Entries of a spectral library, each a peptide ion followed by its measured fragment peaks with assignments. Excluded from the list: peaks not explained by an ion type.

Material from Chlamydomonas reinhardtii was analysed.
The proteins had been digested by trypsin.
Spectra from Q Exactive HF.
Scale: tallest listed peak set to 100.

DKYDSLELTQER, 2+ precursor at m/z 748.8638
175.1191	3	y1
226.1190	5	b2-H2O
244.1293	3	b2
389.1822	3	b3-H2O
407.1915	4	b3
533.2682	5	y4
646.3527	12	y5
775.3958	20	y6
888.4738	15	y7
975.5112	45	y8
1090.5374	68	y9
1253.5999	100	y10
Conf.: 0.99